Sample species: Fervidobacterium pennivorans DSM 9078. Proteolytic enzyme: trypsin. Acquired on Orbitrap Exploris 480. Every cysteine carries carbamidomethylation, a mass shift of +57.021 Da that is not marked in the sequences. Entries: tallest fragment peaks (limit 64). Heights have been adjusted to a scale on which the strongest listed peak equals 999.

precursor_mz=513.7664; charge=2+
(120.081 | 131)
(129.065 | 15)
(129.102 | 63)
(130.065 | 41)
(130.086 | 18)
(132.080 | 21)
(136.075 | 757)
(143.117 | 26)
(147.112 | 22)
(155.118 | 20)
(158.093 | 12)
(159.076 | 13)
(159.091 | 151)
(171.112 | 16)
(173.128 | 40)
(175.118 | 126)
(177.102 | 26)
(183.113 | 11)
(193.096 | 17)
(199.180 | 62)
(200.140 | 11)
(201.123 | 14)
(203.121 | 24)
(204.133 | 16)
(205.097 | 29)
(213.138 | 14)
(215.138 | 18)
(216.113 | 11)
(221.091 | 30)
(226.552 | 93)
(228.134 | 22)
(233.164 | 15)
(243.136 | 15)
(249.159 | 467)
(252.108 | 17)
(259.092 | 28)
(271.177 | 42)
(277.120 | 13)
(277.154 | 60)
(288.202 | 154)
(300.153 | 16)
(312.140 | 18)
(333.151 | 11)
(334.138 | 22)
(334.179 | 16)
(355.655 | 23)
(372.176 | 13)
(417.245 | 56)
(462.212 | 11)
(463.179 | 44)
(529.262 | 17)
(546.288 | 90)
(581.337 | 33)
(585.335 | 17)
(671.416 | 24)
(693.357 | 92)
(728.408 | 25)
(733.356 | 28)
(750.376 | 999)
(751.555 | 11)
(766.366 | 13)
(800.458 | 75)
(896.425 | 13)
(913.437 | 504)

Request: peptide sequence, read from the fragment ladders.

Since the precursor at m/z 513.7664 has charge 2+, its neutral mass is 1025.518 Da.

y series read C-terminus first; origin at water plus a proton (19.018):
y1 175.118: +156.100 = R
y2 288.202: +113.084 = L/I
y3 417.245: +129.043 = E
y4 546.288: +129.043 = E
y5 693.357: +147.069 = F
y6 750.376: +57.019 = G
y7 913.437: +163.061 = Y
The whole peptide (MH+) lies 113.09 above the last y ion, matching L/I

Here is the b series, read from the N-terminus and starting from a proton (1.007):
b2 277.154: +276.147 = a gap that may be L/I + Y (this step gives no order)
b3 334.179: +57.025 = G

The sequence assigned to this spectrum is IYGFEEIR, and its computed mass is 1025.518 Da. Note that the steps do not separate L from I.

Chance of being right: 99%
Peaks accounted for:
750.376 → y6
136.075 → Imm-Y
913.437 → y7
249.159 → a2
288.202 → y2
120.081 → Imm-F
175.118 → y1
693.357 → y5
546.288 → y4
277.154 → b2
417.245 → y3
463.179 → internal-GFEE
271.177 → y2-NH3
221.091 → internal-YG
205.097 → internal-GF
733.356 → y6-NH3
259.092 → internal-EE
177.102 → internal-GF-CO
334.138 → internal-GFE
193.096 → internal-YG-CO
529.262 → y4-NH3
334.179 → b3
372.176 → internal-EEI
277.120 → internal-FE
158.093 → y1-NH3